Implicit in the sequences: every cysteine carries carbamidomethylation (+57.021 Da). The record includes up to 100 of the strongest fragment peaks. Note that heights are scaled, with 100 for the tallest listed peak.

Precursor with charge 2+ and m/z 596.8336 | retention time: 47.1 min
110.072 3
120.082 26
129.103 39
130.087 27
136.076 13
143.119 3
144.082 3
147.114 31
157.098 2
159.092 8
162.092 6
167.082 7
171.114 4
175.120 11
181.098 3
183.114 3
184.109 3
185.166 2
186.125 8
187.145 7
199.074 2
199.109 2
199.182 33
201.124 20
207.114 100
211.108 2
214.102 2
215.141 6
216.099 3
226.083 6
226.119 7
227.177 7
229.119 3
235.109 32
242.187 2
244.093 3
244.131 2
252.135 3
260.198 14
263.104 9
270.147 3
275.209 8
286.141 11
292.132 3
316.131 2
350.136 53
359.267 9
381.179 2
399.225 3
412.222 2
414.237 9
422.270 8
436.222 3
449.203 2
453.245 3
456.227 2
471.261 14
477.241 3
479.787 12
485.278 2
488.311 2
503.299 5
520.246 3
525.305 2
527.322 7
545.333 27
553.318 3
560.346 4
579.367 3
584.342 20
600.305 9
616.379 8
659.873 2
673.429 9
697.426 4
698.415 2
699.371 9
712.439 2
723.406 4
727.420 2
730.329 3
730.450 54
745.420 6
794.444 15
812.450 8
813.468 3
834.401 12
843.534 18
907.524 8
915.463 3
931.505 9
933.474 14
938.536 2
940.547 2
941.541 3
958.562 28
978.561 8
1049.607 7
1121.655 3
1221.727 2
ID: SFDLGKGEVIK [0.99]
Calculated mass: 1191.6499 Da
Precursor mass error: +2.3 ppm
Intensity explained: 64%
Backbone bonds with an ion: 10 of 10
Source protein: Peptidyl-prolyl cis-trans isomerase FKBP4 (FKBP4, Q02790)
Protein positions: 78-88
Protein's organism: Homo sapiens
Neutral mass: 1191.653 Da
Residues the ladder does not order: none
Fragment matches:
y1 +K	147.114
y2 +I	260.198
y3 +V	359.267
y4 +E	488.311
y5 +G	545.333
y6 +K	673.429
y7 +G	730.450
y8 +L	843.534
y8²⁺	422.270
y9 +D	958.562
y9²⁺	479.787
y10²⁺ +F	553.318
b2 +SF	235.109
b3 +D	350.136
b5 +LG	520.246
b8 +KGE	834.401
b9 +V	933.474
y1-H2O	129.103
y1-NH3	130.087
y2-H2O	242.187
y5-H2O	527.322
y7-H2O	712.439
y9-H2O	940.547
y9-NH3	941.541
b9-H2O	915.463
a2	207.114
int(LG-CO)	143.119
int(LG)	171.114
int(GK)	186.125
int(DL-CO)	201.124
int(DL)	229.119
int(FD)	263.104
int(DLG)	286.141
int(GEVI)	399.225
int(DLGK)	414.237
Imm-F	120.082

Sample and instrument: Organism: Homo sapiens. Fragmentation method: HCD.